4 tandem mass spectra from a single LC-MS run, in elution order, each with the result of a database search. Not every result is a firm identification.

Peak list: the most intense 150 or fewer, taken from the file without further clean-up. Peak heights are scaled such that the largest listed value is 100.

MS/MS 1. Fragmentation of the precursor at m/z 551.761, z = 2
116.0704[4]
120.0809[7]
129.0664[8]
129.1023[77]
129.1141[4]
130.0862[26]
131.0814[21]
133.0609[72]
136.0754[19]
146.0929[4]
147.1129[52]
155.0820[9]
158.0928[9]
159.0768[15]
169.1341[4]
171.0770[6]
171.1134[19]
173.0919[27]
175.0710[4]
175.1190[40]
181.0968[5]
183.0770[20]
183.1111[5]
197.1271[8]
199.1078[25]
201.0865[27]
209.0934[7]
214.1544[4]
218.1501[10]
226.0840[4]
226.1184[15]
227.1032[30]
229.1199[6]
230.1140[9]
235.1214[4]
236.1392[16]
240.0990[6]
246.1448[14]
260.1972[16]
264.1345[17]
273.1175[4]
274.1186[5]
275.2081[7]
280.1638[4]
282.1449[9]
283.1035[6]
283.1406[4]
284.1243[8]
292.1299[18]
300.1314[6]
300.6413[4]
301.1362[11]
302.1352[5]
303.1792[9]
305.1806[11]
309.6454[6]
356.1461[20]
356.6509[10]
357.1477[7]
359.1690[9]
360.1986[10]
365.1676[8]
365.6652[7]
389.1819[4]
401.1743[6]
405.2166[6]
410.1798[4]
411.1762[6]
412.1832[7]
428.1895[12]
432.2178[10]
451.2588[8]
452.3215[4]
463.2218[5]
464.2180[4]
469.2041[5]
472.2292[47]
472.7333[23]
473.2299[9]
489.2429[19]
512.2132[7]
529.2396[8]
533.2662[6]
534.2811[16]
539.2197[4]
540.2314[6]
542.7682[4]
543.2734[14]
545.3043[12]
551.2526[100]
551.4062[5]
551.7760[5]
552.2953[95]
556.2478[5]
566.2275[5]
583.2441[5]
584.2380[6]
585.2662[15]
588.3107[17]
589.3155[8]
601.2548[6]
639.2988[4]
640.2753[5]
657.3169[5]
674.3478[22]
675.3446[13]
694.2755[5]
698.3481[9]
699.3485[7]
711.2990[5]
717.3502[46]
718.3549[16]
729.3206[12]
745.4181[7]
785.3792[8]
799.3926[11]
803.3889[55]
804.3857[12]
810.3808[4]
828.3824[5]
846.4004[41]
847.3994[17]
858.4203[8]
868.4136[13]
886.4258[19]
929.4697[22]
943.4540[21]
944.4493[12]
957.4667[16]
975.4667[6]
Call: SAPEEVEQGR isolated at M+1
How sure: 0.90
Protein: Cleavage stimulation factor 50 kDa subunit (A0A8R2AQI3)
Residues: 152-161
Organism: Bombyx mori
Explained peaks: y8 2+ = 472.23, y6 = 717.35, y7 = 846.40, y1 = 175.12, y8 2+ isotope = 472.73, a2 = 131.08, y8 = 943.45, PEE internal = 356.15, y4 = 489.24, y7 isotope = 847.40, y5 = 588.31, y6 isotope = 718.35, b2 = 159.08, y8 isotope = 944.45, y3 = 360.20, y1-NH3 = 158.09, y5 isotope = 589.32, PEE internal isotope = 357.15, y7-H2O = 828.38, y8-H2O 2+ = 463.22, imm(R) = 129.11

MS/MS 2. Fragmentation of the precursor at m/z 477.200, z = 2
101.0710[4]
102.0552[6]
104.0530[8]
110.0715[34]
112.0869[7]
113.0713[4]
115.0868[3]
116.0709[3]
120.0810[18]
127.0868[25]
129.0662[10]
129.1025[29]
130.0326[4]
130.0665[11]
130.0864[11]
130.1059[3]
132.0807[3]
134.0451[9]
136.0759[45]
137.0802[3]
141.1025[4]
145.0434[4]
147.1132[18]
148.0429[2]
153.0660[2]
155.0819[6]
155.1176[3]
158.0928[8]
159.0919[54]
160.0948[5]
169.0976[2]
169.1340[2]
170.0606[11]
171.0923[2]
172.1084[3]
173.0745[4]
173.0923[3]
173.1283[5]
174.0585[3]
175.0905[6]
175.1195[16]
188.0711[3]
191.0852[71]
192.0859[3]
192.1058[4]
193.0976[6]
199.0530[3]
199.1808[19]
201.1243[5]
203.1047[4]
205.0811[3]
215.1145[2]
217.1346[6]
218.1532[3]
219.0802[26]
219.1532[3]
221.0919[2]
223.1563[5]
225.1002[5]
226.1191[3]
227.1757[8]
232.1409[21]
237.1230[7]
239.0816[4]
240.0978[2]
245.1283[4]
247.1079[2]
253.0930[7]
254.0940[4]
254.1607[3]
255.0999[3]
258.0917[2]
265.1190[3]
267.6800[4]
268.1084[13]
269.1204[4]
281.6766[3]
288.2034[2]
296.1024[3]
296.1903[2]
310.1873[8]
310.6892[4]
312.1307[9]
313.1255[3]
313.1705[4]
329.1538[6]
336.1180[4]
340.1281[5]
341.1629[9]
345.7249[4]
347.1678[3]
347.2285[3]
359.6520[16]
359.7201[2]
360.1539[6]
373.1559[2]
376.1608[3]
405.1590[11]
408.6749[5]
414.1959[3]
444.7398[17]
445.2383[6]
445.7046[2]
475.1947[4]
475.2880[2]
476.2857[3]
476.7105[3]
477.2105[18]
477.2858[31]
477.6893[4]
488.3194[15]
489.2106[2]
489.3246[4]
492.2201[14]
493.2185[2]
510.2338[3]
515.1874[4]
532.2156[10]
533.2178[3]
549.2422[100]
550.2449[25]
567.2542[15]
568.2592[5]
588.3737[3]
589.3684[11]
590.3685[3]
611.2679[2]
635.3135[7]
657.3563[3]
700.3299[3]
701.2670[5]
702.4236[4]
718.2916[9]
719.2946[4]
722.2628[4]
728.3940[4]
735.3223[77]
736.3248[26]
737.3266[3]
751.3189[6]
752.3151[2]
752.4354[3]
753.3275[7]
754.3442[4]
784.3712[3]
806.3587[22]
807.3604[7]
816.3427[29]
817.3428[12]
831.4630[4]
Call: M[+15.9949]AWGYN[-17.0265]GR
How sure: 0.75
Lower-ranked matches: other 0.25
Explained peaks: y5 = 549.24, y6 = 735.32, a2 = 191.09, imm(W) = 159.09, imm(Y) = 136.08, y6 isotope = 736.32, b2 = 219.08, y5 isotope = 550.24, y7 = 806.36, y2 = 232.14, y1 = 175.12, y6-NH3 2+ = 359.65, y4 = 492.22, b3 = 405.16, y5-NH3 = 532.22, b3-CH4SO = 341.16, y3-NH3 = 312.13, y6-NH3 = 718.29, y1-NH3 = 158.09, imm(M) = 104.05, imm(R-NH3) = 112.09, y7 isotope = 807.36, y3 = 329.15, GY-CO internal = 193.10, b2-CH4SO = 155.08, y6-NH3 2+ isotope = 360.15, imm(W) isotope = 160.09, y4-NH3 = 475.19, b6 = 722.26, y6-NH3 isotope = 719.29, imm(Y) isotope = 137.08, y6 2nd isotope = 737.33, y5-NH3 isotope = 533.22, GY internal = 221.09, y2-NH3 = 215.11

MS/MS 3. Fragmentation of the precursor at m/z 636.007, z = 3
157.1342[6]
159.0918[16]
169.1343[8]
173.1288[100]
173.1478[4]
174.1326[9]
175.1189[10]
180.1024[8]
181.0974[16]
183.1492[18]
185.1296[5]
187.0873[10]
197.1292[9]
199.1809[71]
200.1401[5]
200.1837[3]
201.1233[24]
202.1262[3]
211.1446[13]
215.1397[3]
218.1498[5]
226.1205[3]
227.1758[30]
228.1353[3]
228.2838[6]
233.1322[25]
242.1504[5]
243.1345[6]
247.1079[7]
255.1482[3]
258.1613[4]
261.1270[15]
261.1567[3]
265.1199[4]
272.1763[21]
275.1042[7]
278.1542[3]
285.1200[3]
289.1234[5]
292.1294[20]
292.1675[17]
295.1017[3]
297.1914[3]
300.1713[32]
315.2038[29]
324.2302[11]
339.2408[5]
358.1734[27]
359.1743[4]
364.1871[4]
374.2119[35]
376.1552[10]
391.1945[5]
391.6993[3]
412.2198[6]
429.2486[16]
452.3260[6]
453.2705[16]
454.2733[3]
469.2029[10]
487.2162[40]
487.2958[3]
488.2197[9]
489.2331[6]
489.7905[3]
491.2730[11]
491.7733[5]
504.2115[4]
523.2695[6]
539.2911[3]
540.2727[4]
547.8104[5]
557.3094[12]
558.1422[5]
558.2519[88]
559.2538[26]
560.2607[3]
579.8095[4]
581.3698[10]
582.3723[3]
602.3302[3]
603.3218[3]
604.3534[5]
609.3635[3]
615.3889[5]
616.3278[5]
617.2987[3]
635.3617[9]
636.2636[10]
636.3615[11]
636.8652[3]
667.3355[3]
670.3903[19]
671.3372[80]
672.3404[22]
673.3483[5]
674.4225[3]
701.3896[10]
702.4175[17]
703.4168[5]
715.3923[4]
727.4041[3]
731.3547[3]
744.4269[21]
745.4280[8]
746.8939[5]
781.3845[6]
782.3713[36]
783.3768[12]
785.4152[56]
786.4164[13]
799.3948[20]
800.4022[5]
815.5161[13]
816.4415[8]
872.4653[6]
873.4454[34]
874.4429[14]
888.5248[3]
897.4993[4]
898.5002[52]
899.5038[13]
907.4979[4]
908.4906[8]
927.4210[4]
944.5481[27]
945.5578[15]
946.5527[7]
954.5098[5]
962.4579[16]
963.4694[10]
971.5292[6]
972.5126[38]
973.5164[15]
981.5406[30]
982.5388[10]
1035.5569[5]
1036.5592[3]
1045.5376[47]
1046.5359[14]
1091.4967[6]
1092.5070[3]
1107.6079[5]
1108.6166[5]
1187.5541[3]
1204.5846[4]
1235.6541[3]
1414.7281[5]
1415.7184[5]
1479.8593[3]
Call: SIYKPILEYQLAED[-18.0106]GGK
How sure: 0.80
Lower-ranked matches: other 0.20
Explained peaks: a2 = 173.13, y6 = 558.25, y7 = 671.34, y5 = 487.22, y8-NH3 = 782.37, y4 = 358.17, b8 = 944.55, y6 isotope = 559.25, b2 = 201.12, y7 isotope = 672.34, y8 = 799.39, b6 = 702.42, y9 = 962.46, PILE internal = 453.27, b8 isotope = 945.56, y8-NH3 isotope = 783.38, PIL internal = 324.23, y5-H2O = 469.20, b12-H2O 2+ = 701.39, y9 isotope = 963.47, a2 isotope = 174.13, y5 isotope = 488.22, b8 2nd isotope = 946.55, y8-H2O = 781.38, y10 = 1091.50, KPIL internal = 452.33, y7 2nd isotope = 673.35, y8 isotope = 800.40, b6 isotope = 703.42, KPI internal = 339.24, b9 = 1107.61, y13 = 1414.73, y8-H2O 2+ = 391.19, b9 isotope = 1108.62, b3 = 364.19, y11 = 1204.58, y4 isotope = 359.17, y10 isotope = 1092.51, PILE internal isotope = 454.27, y6 2nd isotope = 560.26, a6 = 674.42, b2 isotope = 202.13, y8-H2O 2+ isotope = 391.70, y11-NH3 = 1187.55, y3 = 261.16

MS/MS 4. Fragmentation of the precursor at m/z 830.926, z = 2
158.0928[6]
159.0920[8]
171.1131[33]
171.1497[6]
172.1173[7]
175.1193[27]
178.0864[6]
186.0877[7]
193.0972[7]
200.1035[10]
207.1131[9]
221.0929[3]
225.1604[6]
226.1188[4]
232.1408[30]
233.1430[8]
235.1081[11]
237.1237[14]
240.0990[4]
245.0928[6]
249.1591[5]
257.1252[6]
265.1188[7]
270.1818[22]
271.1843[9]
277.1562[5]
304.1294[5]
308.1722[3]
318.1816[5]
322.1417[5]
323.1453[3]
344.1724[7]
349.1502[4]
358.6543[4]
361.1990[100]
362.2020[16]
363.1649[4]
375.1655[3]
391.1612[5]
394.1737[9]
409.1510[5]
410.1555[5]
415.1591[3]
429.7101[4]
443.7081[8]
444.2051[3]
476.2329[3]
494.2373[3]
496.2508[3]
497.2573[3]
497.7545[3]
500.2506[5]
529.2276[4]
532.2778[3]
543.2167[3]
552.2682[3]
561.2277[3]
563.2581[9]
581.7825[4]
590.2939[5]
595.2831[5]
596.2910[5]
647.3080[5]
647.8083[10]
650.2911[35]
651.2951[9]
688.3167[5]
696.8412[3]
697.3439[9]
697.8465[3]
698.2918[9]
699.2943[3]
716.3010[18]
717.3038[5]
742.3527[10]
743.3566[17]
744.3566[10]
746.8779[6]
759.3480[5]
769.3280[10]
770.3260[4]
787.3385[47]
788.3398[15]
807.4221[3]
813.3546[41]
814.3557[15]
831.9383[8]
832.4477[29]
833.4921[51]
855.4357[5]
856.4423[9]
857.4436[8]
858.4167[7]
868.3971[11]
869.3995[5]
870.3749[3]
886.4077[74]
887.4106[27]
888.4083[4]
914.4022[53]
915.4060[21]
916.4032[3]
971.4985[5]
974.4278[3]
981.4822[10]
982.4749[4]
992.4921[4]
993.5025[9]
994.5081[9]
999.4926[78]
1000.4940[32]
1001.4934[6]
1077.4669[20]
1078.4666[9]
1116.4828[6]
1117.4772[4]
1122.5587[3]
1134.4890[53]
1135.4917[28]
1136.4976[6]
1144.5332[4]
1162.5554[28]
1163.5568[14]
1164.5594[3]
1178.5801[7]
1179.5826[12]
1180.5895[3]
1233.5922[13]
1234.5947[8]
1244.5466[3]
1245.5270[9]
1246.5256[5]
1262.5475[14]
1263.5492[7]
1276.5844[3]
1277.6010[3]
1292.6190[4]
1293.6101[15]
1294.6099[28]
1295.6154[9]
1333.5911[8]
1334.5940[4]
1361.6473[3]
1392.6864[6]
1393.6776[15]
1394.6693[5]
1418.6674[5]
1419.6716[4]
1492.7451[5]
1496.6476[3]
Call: AVVVN[+0.9840]GQHIFTFDGR
How sure: 0.55
Lower-ranked matches: AVVVNGQ[+0.9840]HIFTFDGR 0.25; other 0.20
Explained peaks for the leading candidate: b2 = 171.11, y2 = 232.14, y1 = 175.12, b3 = 270.18, y6 = 742.35, b3 isotope = 271.18, y2 isotope = 233.14, b2 isotope = 172.12, y1-NH3 = 158.09, y7 = 855.44, y5 = 595.28, y8 = 992.49, y9-NH3 2+ = 552.27, y4 = 494.24

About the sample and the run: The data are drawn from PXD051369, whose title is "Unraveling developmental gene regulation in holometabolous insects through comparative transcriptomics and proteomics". The origin of the sample is Bombyx mori. Recorded for this sample: material: whole animal; time: egg, freshly laid (white); stage: egg. The protease used was trypsin. Spectra were acquired by HCD fragmentation; the instrument was Orbitrap Exploris 480.